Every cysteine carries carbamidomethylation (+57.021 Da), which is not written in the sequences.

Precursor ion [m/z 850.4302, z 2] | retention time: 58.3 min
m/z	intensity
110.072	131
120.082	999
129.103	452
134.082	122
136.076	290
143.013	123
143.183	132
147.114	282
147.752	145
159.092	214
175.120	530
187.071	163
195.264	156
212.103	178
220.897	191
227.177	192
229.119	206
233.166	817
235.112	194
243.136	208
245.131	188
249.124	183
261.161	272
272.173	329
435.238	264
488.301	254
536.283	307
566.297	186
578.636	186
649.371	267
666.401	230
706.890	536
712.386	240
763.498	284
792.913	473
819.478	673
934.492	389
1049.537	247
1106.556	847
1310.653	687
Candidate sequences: {"LFEGFGDDGLITYPR": "near certain, 99%"}
Modified residues: none
Molecular formula: C79H114N18O24
Calculated monoisotopic mass: 1698.8253 Da
Precursor error: +12.1 ppm
Bond coverage: 11 of 14
Precursor neutral mass: 1698.846 Da
Residues the ladder does not order: L1-F2, G4-F5, G9-L10
Fragment matches:
120.082,imm(F)
136.076,imm(Y)
175.120,y1
187.071,int EG
227.177,int LI
233.166,a2
261.161,b2
272.173,y2
435.238,y3
536.283,y4
649.371,y5
819.478,y7
934.492,y8
1049.537,y9
1106.556,y10
1310.653,y12

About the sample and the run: Proteolysis: trypsin. Fragmentation by HCD; spectra measured on Orbitrap Fusion Lumos.